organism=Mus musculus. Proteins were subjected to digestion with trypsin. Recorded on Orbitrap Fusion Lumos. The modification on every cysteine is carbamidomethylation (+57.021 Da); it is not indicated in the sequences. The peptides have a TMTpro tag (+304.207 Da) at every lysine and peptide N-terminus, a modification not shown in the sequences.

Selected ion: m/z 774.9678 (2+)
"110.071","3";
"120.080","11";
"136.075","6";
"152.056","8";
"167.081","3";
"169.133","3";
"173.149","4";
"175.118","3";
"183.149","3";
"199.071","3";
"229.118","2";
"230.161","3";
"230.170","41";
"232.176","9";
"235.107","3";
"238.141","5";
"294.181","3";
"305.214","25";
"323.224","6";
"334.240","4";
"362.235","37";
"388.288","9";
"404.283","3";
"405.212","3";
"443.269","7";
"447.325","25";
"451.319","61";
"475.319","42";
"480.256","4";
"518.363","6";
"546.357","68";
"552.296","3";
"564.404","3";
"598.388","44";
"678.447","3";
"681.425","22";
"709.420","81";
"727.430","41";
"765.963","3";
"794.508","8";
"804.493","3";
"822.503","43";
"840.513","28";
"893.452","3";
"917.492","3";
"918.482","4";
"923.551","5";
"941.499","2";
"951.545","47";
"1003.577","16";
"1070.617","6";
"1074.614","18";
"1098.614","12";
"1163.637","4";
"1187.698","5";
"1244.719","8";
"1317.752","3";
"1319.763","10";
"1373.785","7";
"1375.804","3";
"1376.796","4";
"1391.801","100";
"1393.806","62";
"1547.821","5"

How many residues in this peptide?
The peptide is 8 residues long.

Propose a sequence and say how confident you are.
GIAYIEFK 0.99

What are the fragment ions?
y1 +K (451.319) | y2 +F (598.388) | y3 +E (727.430) | y4 +I (840.513) | y5 +Y (1003.577) | y6 +A (1074.614) | y7 +I (1187.698) | b1 +G (362.235) | b2 +I (475.319) | b3 +A (546.357) | b4 +Y (709.420) | b5 +I (822.503) | b6 +E (951.545) | b7 +F (1098.614) | b5-H2O (804.493) | a1 (334.240) | a2 (447.325) | a3 (518.363) | a4 (681.425) | a5 (794.508) | a6 (923.551) | a7 (1070.617) | precursor-H2O 2+ (765.963) | internal-AY (235.107) | immonium F (120.080) | immonium Y (136.075) | tag ion (305.214)

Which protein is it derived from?
Nucleolin (Ncl, P09405), residues 432 to 439.

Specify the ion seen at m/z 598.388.
m/z 598.388, ion y2, the last 2 residues (FK), charge 1+.

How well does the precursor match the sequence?
The calculated value is m/z 774.9677, and the resulting error is +0.1 ppm.

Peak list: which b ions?
b1, b2, b3, b4, b5, b6 and b7.